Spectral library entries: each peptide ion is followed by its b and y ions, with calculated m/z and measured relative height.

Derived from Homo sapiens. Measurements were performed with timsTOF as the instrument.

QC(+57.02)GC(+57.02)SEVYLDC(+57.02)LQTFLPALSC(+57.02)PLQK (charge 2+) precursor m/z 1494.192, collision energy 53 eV
485.308	93	y(4)
732.371	83	y(6)
821.292	49	b(7)
916.492	66	y(8)
1013.545	100	y(9)
1615.888	43	y(14)

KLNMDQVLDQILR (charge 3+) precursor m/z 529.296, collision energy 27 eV
288.203	38	y(2)
322.690	62	y(5)(2+)
356.229	36	b(3)
365.681	100	b(6)(2+)
379.232	73	y(6)(2+)
401.287	34	y(3)
487.270	60	b(4)
529.346	42	y(4)
602.297	34	b(5)
644.373	25	y(5)
730.355	34	b(6)
757.457	26	y(6)
829.424	83	b(7)
942.508	23	b(8)

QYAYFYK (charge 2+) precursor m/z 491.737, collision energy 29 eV
310.176	48	y(2)
363.166	33	b(3)
457.245	21	y(3)
526.230	30	b(4)
620.308	36	y(4)
691.345	100	y(5)
836.361	21	b(6)
854.408	17	y(6)

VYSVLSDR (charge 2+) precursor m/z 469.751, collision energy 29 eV
263.139	5	b(2)
350.171	2	b(3)
377.178	8	y(3)
490.262	13	y(4)
589.330	10	y(5)
676.362	100	y(6)
839.426	19	y(7)

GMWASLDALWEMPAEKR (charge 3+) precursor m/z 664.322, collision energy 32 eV
303.214	45	y(2)
366.197	55	y(6)(2+)
375.149	25	b(3)
446.186	24	b(4)
503.294	32	y(4)
523.758	52	y(8)(2+)
600.346	61	y(5)
615.819	39	y(10)(2+)
646.302	17	b(6)
673.332	24	y(11)(2+)
729.874	30	y(12)(2+)
731.387	24	y(6)
773.390	100	y(13)(2+)
808.909	37	y(14)(2+)
860.429	12	y(7)
901.948	33	y(15)(2+)
945.450	22	b(9)
1046.509	30	y(8)
1159.593	25	y(9)
1230.630	19	y(10)
1260.572	26	b(11)
1345.657	18	y(11)